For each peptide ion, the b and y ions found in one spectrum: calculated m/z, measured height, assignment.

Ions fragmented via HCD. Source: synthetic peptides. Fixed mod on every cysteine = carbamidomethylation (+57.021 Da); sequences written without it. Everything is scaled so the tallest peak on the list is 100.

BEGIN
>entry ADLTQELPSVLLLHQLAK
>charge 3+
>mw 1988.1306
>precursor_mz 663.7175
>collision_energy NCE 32
          mz    Rel. Int.          Ion
--------------------------------------
    1218.757           82          y11
    1121.704           14          y10
     935.604           38           y8
     845.499           12        y15²⁺
     822.520           29           y7
     794.975           17        y14²⁺
     730.945           22        y13²⁺
     709.436           31           y6
     666.424           29        y12²⁺
     609.882          100        y11²⁺
     596.352           44           y5
     459.293           14           y4
     401.203           27           b4
     300.155           40           b3
     218.150           24           y2
     187.071           28           b2
     147.113           32           y1
END

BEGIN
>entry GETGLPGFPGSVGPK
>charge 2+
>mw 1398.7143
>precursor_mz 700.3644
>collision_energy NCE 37
          mz    Rel. Int.          Ion
--------------------------------------
    1112.610            2          y12
    1055.588            1          y11
     942.504          100          y10
     845.452           17           y9
     788.430           13           y8
     641.362           99           y7
     544.309            5           y6
     487.287            7           y5
     471.756            9        y10²⁺
     458.225            6           b5
     400.255           13           y4
     394.719            2         y8²⁺
     345.140           12           b4
     321.184            2         y7²⁺
     301.187           27           y3
     288.119           11           b3
     244.166           10           y2
     187.071           21           b2
     147.113            2           y1
END

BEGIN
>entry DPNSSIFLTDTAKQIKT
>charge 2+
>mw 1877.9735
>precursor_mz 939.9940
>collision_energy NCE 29
          mz    Rel. Int.          Ion
--------------------------------------
    1666.901            5          y15
    1631.828           15          b15
    1552.858           15          y14
    1518.743           12          b14
    1465.826           24          y13
    1390.685            3          b13
    1378.794           29          y12
    1265.710          100          y11
    1262.590            5          b12
    1191.553            3          b11
    1118.642           53          y10
    1090.505            4          b10
    1005.557           64           y9
     975.478            9           b9
     904.510           24           y8
     882.481           98        y16²⁺
     880.465            5        b16²⁺
     874.430           26           b8
     833.954            9        y15²⁺
     816.417            5        b15²⁺
     789.483           27           y7
     776.933           11        y14²⁺
     761.346           35           b7
     759.875           12        b14²⁺
     689.901            3        y12²⁺
     688.435           14           y6
     633.359            3        y11²⁺
     617.398           20           y5
     614.278           34           b6
     559.824            2        y10²⁺
     501.194           34           b5
     489.303           17           y4
     414.162           37           b4
     361.245           12           y3
     327.130           21           b3
     248.160           52           y2
     213.087           16           b2
END

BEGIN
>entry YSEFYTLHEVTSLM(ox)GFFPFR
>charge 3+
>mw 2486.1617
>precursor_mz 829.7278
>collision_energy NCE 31
          mz    Rel. Int.          Ion
--------------------------------------
    1583.767            3          y13
    1457.658            2          b12
    1446.709            6          y12
    1370.626            3          b11
    1317.666            6          y11
    1269.579           10          b10
    1218.598           15          y10
    1170.510            9           b9
    1162.556           11        y19²⁺
    1119.040            6        y18²⁺
    1117.550           11           y9
    1054.519           13        y17²⁺
    1041.468            6           b8
    1030.518            7           y8
     980.985            9        y16²⁺
     917.434           41           y7
     899.453            6        y15²⁺
     848.929            3        y14²⁺
     792.387           20        y13²⁺
     770.398          100           y6
     729.333            1        b12²⁺
     713.377           21           y5
     690.277            1           b5
     635.293            4        b10²⁺
     609.802            1        y10²⁺
     585.759            6         b9²⁺
     566.309           48           y4
     559.279            2         y9²⁺
     527.214            7           b4
     521.237            1         b8²⁺
     515.763            5         y8²⁺
     459.221            7         y7²⁺
     419.240           57           y3
     380.145           14           b3
     322.187            3           y2
     283.658            1         y4²⁺
     251.103           31           b2
     210.124            1         y3²⁺
     175.119           13           y1
END

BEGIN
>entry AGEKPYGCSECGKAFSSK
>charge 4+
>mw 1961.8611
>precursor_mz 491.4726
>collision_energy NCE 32
          mz    Rel. Int.          Ion
--------------------------------------
    1100.504            8          y10
    1013.472            7           y9
     884.429           16           y8
     853.387            7        y15²⁺
     789.340          100        y14²⁺
     740.813           19        y13²⁺
     724.399            8           y7
     703.341            7           b7
     659.282           30        y12²⁺
     631.282           41        y17³⁺
     630.771           19        y11²⁺
     569.261           14        y15³⁺
     550.756           24        y10²⁺
     539.282           15           y5
     526.562           11        y14³⁺
     468.245           11           y4
     442.718           21         y8²⁺
     321.177           12           y3
     234.145            9           y2
     147.113           22           y1
     129.066           19           b2
END

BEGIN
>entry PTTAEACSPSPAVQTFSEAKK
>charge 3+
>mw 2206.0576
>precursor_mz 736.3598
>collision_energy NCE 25
          mz    Rel. Int.          Ion
--------------------------------------
    1476.769            4          y14
    1389.737           11          y13
    1292.684            6          y12
    1269.578            6          b13
    1205.652           32          y11
    1170.510           16          b12
    1108.600            9          y10
    1055.510           15        y20²⁺
    1037.563           18           y9
    1004.986           46        y19²⁺
    1002.420           33          b10
     954.462           24        y18²⁺
     938.494           41           y8
     918.943           29        y17²⁺
     854.422           43        y16²⁺
     818.904           32        y15²⁺
     810.436           40           y7
     738.888           31        y14²⁺
     709.388           21           y6
     695.372           53        y13²⁺
     646.846            4        y12²⁺
     603.330          100        y11²⁺
     571.272           22           b6
     562.320           15           y5
     519.285           15         y9²⁺
     500.235           35           b5
     475.287            5           y4
     469.751           11         y8²⁺
     405.721            3         y7²⁺
     371.193           19           b4
     346.245            8           y3
     300.155           13           b3
     275.208            6           y2
     199.108           34           b2
     147.113           12           y1
END

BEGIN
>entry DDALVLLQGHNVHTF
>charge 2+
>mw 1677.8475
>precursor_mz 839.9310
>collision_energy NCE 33
          mz    Rel. Int.          Ion
--------------------------------------
    1377.764            1          y12
    1275.669            2          b12
    1264.680            4          y11
    1176.601            2          b11
    1165.611           13          y10
    1062.558            1          b10
    1052.527           11           y9
     939.443            5           y8
     925.499            1           b9
     811.385           11           y7
     782.418            1        y14²⁺
     754.363            4           y6
     740.419            2           b7
     724.904            1        y13²⁺
     706.868            2        b13²⁺
     689.385            1        y12²⁺
     632.844            2        y11²⁺
     627.335           10           b6
     617.304            5           y5
     588.804            1        b11²⁺
     583.309            3        y10²⁺
     526.767            2         y9²⁺
     514.251           28           b5
     503.261            2           y4
     470.225            1         y8²⁺
     415.182           60           b4
     406.196            1         y7²⁺
     404.193           11           y3
     302.098          100           b3
     267.134            5           y2
     231.061           20           b2
     166.086            2           y1
END

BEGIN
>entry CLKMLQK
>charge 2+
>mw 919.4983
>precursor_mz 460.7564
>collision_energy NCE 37
          mz    Rel. Int.          Ion
--------------------------------------
     760.475            6           y6
     647.391           41           y5
     646.341           33           b5
     533.257           60           b4
     519.296           40           y4
     402.217           24           b3
     388.255           21           y3
     275.171           24           y2
     274.122           42           b2
     147.113          100           y1
END

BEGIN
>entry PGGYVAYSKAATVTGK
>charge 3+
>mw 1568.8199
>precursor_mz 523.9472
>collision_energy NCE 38
          mz    Rel. Int.          Ion
--------------------------------------
    1195.668            5          y12
    1166.584            2          b12
    1096.600           24          y11
    1025.563           21          y10
     994.499            2          b10
     923.462            1           b9
     862.499           37           y9
     795.367            3           b8
     775.467           21           y8
     736.891           11        y15²⁺
     708.335           10           b7
     647.372           72           y7
     598.338           11        y12²⁺
     576.335           43           y6
     548.803           16        y11²⁺
     545.272           52           b6
     533.272            1        b11²⁺
     513.285           10        y10²⁺
     505.298           31           y5
     497.753            2        b10²⁺
     474.235           50           b5
     431.753            8         y9²⁺
     404.250           22           y4
     388.237           10         y8²⁺
     375.166           85           b4
     305.182          100           y3
     212.103           53           b3
     204.134           70           y2
     155.081           39           b2
     147.113           41           y1
END

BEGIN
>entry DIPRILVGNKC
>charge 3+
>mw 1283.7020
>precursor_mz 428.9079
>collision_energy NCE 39
          mz    Rel. Int.          Ion
--------------------------------------
     803.444            1           y7
     708.440            8           b6
     690.360            1           y6
     595.356           14           b5
     577.276           10           y5
     528.803           20         y9²⁺
     482.272           28           b4
     478.208           31           y4
     421.186            8           y3
     307.143           54           y2
     298.182            4         b5²⁺
     241.640            2         b4²⁺
     229.118           20           b2
     179.048          100           y1
END

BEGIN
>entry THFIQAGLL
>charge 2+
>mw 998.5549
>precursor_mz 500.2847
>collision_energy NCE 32
          mz    Rel. Int.          Ion
--------------------------------------
     755.383          100           b7
     698.362           14           b6
     627.325           30           b5
     499.266           28           b4
     386.182           57           b3
     378.195            5         b7²⁺
     373.245            3           y4
     349.685            5         b6²⁺
     314.166           14         b5²⁺
     245.186           34           y2
     239.114           33           b2
     132.102           76           y1
END

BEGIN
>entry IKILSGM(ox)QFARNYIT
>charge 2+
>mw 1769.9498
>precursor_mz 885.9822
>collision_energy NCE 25
          mz    Rel. Int.          Ion
--------------------------------------
    1538.815            1          b13
    1529.778            9          y13
    1416.694           12          y12
    1375.751            1          b12
    1303.610           15          y11
    1261.708            2          b11
    1216.578            8          y10
    1159.556            2           y9
    1105.607            3          b10
    1034.570            2           b9
    1012.521            3           y8
     887.502            2           b8
     884.462            4           y7
     829.440            7        y14²⁺
     826.453          100        b14²⁺
     769.911           59        b13²⁺
     765.393            2        y13²⁺
     759.443            1           b7
     737.394            5           y6
     708.851            1        y12²⁺
     688.379            7        b12²⁺
     666.357            7           y5
     631.358            2        b11²⁺
     612.408            1           b6
     555.386            5           b5
     510.256            1           y4
     468.354            6           b4
     396.213            1           y3
     355.270           16           b3
     242.186           18           b2
     233.150            2           y2
     120.066            1           y1
END

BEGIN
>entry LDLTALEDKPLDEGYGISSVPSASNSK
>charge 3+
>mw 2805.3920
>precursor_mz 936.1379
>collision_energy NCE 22
          mz    Rel. Int.          Ion
--------------------------------------
    1730.848            2          b16
    1673.827            2          b15
    1510.764            3          b14
    1453.742            3          b13
    1233.106            3        y24²⁺
    1209.672            2          b11
    1182.582            5        y23²⁺
    1147.063            6        y22²⁺
    1133.580           14          y12
    1090.521            5        y21²⁺
    1076.558            5          y11
    1059.036            2        b20²⁺
    1026.000            2        y20²⁺
     999.536            3           b9
     965.986           12        b18²⁺
     963.474           56          y10
     922.470           19        b17²⁺
     904.439            6        y18²⁺
     876.442           26           y9
     865.928           32        b16²⁺
     837.417            7        b15²⁺
     789.410           14           y8
     755.885            8        b14²⁺
     741.857            2        y15²⁺
     727.375            2        b13²⁺
     690.342          100           y7
     677.336            2        y14²⁺
     662.853            1        b12²⁺
     648.825            3        y13²⁺
     627.371            7           b6
     593.289            2           y6
     567.293            2        y12²⁺
     538.783            2        y11²⁺
     514.287            8           b5
     506.257            2           y5
     443.250            4           b4
     435.220            4           y4
     348.188            2           y3
     345.674            5         y7²⁺
     342.202            2           b3
     229.118            3           b2
     147.113            3           y1
END

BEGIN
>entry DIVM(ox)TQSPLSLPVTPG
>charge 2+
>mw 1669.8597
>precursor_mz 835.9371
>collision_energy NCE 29
          mz    Rel. Int.          Ion
--------------------------------------
    1498.782            2          b14
    1397.734            1          b13
    1201.613           10          b11
    1088.529            5          b10
    1001.497            6           b9
     967.546            2          y10
     888.413            1           b8
     880.514            4           y9
     791.360           15           b7
     704.328            5           b6
     583.345            2           y6
     576.270            4           b5
     475.222            9           b4
     470.261           29           y5
     328.187            6           b3
     274.140           35           y3
     229.118            6           b2
     173.092          100           y2
END